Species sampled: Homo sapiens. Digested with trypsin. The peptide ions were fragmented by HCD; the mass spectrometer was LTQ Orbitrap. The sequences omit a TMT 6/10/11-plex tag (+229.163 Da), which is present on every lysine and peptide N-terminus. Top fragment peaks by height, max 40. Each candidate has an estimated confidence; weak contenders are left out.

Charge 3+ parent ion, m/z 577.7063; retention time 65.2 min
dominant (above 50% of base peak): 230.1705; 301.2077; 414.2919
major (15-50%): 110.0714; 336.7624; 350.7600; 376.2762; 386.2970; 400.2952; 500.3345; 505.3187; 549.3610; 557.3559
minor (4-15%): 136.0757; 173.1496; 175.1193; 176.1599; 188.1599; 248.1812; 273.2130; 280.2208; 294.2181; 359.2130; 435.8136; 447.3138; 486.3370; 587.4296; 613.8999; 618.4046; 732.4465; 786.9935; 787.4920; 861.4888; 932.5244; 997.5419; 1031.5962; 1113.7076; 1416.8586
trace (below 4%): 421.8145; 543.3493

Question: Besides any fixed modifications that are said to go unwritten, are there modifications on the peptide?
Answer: No, there is none to report.

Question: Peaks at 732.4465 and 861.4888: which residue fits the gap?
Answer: The distance between the peaks is 129.0423, which fits the residue mass of glutamate (E), 129.0426.

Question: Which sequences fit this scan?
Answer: KIVAENLEK
Match confidence: 99%

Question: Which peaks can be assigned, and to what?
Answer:
m/z 230.1705: whole tag
m/z 294.2181: b1^2
m/z 350.7600: b2^2
m/z 376.2762: y1
m/z 400.2952: b3^2
m/z 435.8136: b4^2
m/z 500.3345: b5^2
m/z 505.3187: y2
m/z 557.3559: b6^2
m/z 587.4296: b1
m/z 613.8999: b7^2
m/z 618.4046: y3
m/z 732.4465: y4
m/z 861.4888: y5
m/z 932.5244: y6
m/z 1031.5962: y7
m/z 1113.7076: b6

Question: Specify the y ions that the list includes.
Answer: y1, y2, y3, y4, y5, y6 and y7.

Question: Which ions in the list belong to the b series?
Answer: b1, b2, b3, b4, b5, b6 and b7.